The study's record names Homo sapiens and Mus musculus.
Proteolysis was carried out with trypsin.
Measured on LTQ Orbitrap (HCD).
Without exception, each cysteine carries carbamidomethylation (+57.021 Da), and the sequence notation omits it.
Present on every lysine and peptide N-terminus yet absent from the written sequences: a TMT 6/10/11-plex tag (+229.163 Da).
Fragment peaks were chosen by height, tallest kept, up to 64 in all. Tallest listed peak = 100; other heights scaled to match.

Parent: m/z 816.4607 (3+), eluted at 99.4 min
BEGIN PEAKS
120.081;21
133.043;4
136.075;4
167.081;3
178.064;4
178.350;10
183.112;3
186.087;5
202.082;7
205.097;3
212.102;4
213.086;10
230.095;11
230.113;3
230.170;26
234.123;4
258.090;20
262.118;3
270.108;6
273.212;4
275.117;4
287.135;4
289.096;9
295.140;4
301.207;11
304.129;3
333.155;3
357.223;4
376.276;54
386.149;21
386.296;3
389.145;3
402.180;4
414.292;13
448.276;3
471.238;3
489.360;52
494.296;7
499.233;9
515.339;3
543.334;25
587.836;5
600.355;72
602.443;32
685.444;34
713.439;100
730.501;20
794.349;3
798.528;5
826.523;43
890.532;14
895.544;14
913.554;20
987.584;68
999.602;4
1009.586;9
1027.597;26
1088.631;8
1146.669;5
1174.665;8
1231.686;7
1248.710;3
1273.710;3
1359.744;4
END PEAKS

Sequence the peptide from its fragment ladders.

Neutral precursor mass: 2446.360 Da, from m/z 816.4607 at charge 3+.

y ions read from the C-terminal end; the starting point is water plus a proton (19.018):
y1 376.276: +357.258 = K(+229.16)
y2 489.360: +113.084 = L/I
y3 602.443: +113.083 = L/I
y4 730.501: +128.058 = Q
y5 890.532: +160.031 = C(+57.02)
y6 987.584: +97.052 = P
y7 1088.631: +101.047 = T
y9 1273.710: +185.079 = a gap that may be A + N, or G + Q (this step gives no order)
What is left from the last y ion to MH+: 1173.66 = residues left unassigned

From a start of one proton (1.007), the b ions read from the N-terminal end:
b1 301.207: +300.200 = A with the terminal +229.16
b2 414.292: +113.085 = L/I
b3 543.334: +129.042 = E
b4 600.355: +57.021 = G
b5 713.439: +113.084 = L/I
b6 826.523: +113.084 = L/I
b7 913.554: +87.031 = S
b8 1027.597: +114.043 = N
b9 1174.665: +147.068 = F
b10 1231.686: +57.021 = G
b11 1359.744: +128.058 = Q

ALEGIISNFGQTPCQLLK is the matched peptide, and its calculated mass is 2446.366 Da. Note that the steps do not separate L from I.

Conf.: high, 99%
Annotated peaks: 376.28 = y1, 489.36 = y2, 602.44 = y3, 730.50 = y4, 890.53 = y5, 987.58 = y6, 494.30 = y6(2+), 1088.63 = y7, 1273.71 = y9, 301.21 = b1, 414.29 = b2, 543.33 = b3, 600.36 = b4, 713.44 = b5, 826.52 = b6, 913.55 = b7, 1027.60 = b8, 1174.67 = b9, 1231.69 = b10, 1359.74 = b11, 895.54 = b7-H2O, 1009.59 = b8-H2O, 273.21 = a1, 386.30 = a2, 515.34 = a3, 685.44 = a5, 798.53 = a6, 999.60 = a8, 1146.67 = a9, 186.09 = internal-GQ, 202.08 = internal-SN, 205.10 = internal-FG, 212.10 = internal-QT-H2O, 230.10 = internal-PC-CO, 230.11 = internal-QT, 234.12 = internal-NF-CO, 258.09 = internal-PC, 262.12 = internal-NF, 287.14 = internal-GQT, 289.10 = internal-CQ, 333.16 = internal-FGQ, 386.15 = internal-PCQ, 402.18 = internal-CQL, 499.23 = internal-PCQL, 120.08 = immonium F, 133.04 = immonium C(cam), 230.17 = intact tag